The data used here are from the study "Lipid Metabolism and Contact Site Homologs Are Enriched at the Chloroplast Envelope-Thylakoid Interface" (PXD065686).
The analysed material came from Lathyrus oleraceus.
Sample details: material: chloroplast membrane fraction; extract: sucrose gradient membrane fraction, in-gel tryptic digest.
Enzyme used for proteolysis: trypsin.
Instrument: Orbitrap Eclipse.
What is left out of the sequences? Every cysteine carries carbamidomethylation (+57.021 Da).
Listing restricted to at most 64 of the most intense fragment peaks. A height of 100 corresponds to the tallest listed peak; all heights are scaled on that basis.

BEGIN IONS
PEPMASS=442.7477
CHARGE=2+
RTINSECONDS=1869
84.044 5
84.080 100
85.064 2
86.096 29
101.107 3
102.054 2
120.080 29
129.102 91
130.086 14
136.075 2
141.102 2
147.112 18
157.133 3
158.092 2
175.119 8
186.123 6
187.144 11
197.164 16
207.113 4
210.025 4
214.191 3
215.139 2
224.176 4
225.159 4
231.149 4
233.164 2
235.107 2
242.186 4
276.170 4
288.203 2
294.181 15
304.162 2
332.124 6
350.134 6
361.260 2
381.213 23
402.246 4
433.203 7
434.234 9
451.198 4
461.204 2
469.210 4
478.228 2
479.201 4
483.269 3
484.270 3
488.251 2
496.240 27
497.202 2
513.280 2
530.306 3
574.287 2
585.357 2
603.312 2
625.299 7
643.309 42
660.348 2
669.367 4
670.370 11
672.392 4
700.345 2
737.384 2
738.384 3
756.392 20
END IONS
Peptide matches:
1) KIDSFFK | 85%
Modified residues: none
Elemental formula: C43H65N9O11
Monoisotopic mass: 883.4804 Da
Precursor mass error: +0.6 ppm
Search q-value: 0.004
Protein's organism: Pisum sativum
Precursor neutral mass: 883.481 Da
Order taken from the database: D3-F5
Fragment annotation:
mz,ion
84.080,Imm-K-NH3
86.096,Imm-L/I
101.107,a_1
120.080,Imm-F
129.102,y_1-H2O
130.086,y_1-NH3
147.112,y_1
214.191,a_2
224.176,b_2-H2O
225.159,b_2-NH3
242.186,b_2
276.170,y_2-H2O
294.181,y_2
332.124,int(DSF-H2O)
350.134,int(DSF)
434.234,parent-NH3^2
497.202,int(DSFF)
574.287,b_5-NH3
625.299,y_5-H2O
643.309,y_5
738.384,b_6
756.392,y_6